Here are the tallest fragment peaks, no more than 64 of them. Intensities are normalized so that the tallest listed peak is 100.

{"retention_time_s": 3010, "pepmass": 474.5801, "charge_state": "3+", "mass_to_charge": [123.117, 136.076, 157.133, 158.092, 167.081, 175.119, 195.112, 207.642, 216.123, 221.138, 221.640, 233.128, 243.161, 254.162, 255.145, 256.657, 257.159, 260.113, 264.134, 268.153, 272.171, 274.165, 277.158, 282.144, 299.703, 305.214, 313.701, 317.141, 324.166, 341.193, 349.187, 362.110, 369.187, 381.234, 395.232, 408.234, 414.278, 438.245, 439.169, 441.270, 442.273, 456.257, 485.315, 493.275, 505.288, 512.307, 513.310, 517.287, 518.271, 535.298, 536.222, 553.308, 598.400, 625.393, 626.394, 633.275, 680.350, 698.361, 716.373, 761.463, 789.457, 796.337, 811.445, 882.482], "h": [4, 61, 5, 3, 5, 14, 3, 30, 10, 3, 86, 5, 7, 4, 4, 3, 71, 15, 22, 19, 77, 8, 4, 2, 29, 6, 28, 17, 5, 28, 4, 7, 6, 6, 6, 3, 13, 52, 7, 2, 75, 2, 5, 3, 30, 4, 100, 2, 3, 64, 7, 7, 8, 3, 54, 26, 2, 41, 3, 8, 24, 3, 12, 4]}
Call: [TMTpro]-HALYPPS[Phospho]PR 0.99
Precursor error: -0.3 ppm; Share of listed intensity explained: 80%; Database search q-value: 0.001; Protein match: USP6 N-terminal-like protein (USP6NL, Q92738); Protein positions: 579-587; Species: Homo sapiens; Order not fixed by the main ion series: none
Peak annotations: 136.076 immonium Y, 158.092 y(1)-NH3, 175.119 y(1), 195.112 int. PP, 221.640 b(1)^2, 254.162 y(2)-H2O, 255.145 y(2)-NH3, 257.159 b(2)^2, 268.153 y(5)-H3PO4^2, 272.171 y(2), 305.214 tag ion, 313.701 b(3)^2, 317.141 y(5)^2, 341.193 y(3)-H3PO4, 362.110 int. PPS[Phospho], 395.232 b(4)^2, 414.278 a(1), 438.245 y(4)-H3PO4, 439.169 y(3), 442.273 b(1), 485.315 a(2), 513.310 b(2), 535.298 y(5)-H3PO4, 536.222 y(4), 598.400 a(3), 626.394 b(3), 633.275 y(5), 698.361 y(6)-H3PO4, 761.463 a(4), 789.457 b(4), 796.337 y(6), 811.445 y(7)-H3PO4, 882.482 y(8)-H3PO4

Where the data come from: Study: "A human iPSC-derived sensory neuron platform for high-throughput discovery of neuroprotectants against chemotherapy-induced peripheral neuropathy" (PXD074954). The sample was obtained from Homo sapiens. The sample: run type: fraction series; extract: Fe-NTA phosphopeptide enrichment; fraction: 10. The digestion used trypsin. Recorded with HCD fragmentation (instrument: Orbitrap Ascend).